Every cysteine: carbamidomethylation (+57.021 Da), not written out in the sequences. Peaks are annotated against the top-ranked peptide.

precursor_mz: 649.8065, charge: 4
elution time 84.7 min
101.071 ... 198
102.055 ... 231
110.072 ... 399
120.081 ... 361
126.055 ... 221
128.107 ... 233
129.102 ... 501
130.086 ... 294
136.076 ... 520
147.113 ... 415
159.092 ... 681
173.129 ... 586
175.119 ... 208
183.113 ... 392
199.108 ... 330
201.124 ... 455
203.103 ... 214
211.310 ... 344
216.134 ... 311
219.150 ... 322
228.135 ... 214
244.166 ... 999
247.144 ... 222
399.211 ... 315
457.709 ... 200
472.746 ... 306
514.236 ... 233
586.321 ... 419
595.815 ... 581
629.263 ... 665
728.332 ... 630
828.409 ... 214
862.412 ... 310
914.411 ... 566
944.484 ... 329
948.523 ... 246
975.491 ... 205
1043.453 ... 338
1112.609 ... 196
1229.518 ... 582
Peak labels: 159.092 Imm-W, 629.263 y5, 728.332 y6, 173.129 a2, 1229.518 y10, 914.411 y7, 201.124 b2, 110.072 Imm-H, 183.113 b2-H2O, 1043.453 y8, 199.108 internal-PT, 399.211 y3, 514.236 y4, 102.055 Imm-E, 175.119 y1, 457.709 y7++, 101.071 Imm-Q
Proposed sequence: VTEGQGDRQPTVVGEEWVDDHSR (90%)
PTMs: none; Calculated monoisotopic mass: 2595.1950 Da; Share of listed intensity explained: 47%; Bond coverage: 9 of 22; Protein: Cornulin (CRNN, Q9UBG3); Species: Homo sapiens; Measured neutral mass: 2595.197 Da; Order taken from the database: V1-T2, E3-V13, G14-E15, H21-S22

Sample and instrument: Species: Homo sapiens. Sample conditions: material: stimulated saliva; extract: LysC and trypsin digest; method: nano-LC C18 reversed phase, Q Exactive HF, top12 DDA HCD. Peptides were fragmented with HCD.